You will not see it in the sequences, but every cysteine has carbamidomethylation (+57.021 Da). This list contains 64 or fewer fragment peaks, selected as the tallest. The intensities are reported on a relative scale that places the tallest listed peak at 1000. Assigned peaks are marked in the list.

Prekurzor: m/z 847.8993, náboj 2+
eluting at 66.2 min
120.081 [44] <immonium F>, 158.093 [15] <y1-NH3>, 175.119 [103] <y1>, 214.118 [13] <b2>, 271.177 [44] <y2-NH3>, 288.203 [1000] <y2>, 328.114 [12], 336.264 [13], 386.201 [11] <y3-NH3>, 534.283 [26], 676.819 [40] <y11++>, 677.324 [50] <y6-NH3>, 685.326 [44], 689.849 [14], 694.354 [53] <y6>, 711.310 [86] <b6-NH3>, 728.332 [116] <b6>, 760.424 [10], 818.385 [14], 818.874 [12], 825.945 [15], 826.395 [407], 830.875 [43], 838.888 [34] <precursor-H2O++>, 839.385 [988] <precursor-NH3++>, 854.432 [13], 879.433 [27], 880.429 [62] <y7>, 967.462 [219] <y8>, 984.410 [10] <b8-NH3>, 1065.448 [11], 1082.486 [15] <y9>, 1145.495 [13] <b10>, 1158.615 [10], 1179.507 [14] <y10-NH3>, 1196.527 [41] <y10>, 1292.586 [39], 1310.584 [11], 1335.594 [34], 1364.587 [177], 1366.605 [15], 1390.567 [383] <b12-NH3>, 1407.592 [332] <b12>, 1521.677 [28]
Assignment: (carb)-GLERNDSWGSFDLR
Probability correct: 99%
PTMs: carbamylation on the N-terminus
Formula: C72H107N23O25
Calculated monoisotopic mass: 1693.7808 Da
Share of listed intensity explained: 79%
Backbone bonds with an ion: 10 of 13

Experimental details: Material from Homo sapiens was analysed. Sample details: strain: U2OS; treatment: untreated; time: 0 h; extract: His10-SUMO-2 conjugate purification (denaturing). Cleavage enzyme: trypsin. The method of fragmentation was HCD.